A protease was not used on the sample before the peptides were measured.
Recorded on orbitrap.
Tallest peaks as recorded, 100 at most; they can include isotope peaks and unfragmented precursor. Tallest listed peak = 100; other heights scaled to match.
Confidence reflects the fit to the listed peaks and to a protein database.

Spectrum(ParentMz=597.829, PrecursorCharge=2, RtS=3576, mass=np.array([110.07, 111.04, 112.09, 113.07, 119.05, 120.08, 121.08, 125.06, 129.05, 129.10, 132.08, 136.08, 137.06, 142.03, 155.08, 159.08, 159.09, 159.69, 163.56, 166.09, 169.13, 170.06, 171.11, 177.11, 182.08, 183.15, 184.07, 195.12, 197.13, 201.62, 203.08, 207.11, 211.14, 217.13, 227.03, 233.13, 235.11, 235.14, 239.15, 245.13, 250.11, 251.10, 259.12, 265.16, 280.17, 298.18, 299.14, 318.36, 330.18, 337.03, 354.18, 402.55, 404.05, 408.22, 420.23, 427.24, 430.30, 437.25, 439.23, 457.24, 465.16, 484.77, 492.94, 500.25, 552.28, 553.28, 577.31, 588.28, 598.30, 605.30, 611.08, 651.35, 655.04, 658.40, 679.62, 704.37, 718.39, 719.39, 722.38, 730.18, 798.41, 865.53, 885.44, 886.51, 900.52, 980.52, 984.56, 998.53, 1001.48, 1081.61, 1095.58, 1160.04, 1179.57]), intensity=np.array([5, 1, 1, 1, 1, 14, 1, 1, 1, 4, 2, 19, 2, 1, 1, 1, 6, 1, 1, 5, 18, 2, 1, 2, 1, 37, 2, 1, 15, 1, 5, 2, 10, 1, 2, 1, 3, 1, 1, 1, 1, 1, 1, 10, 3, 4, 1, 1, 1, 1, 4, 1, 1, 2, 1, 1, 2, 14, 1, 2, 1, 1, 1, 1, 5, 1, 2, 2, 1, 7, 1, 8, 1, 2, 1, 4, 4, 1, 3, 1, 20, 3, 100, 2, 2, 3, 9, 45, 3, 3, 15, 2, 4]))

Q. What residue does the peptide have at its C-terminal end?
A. That is tyrosine (Y).

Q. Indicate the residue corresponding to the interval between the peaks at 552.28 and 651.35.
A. They sit 99.07 apart, and that matches valine (V) (residue mass 99.07).

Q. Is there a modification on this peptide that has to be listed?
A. Modifications to report: none.

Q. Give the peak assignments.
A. 885.44 -> y7; 998.53 -> y8; 183.15 -> int(PI-CO); 798.41 -> y6; 136.08 -> imm. Y; 169.13 -> a2; 1095.58 -> y9; 197.13 -> b2; 437.25 -> y3; 120.08 -> imm. F; 211.14 -> int(PI); 651.35 -> y5; 552.28 -> y4; 298.18 -> int(PIS); 980.52 -> y8-H2O; 235.11 -> int(SF); 280.17 -> int(PIS-H2O); 207.11 -> int(SF-CO); 112.09 -> imm. R-NH3; 420.23 -> y3-NH3; 121.08 -> imm. F 13C; 182.08 -> y1; 553.28 -> y4 13C

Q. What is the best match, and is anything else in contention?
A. VPISFVDRVY (99%)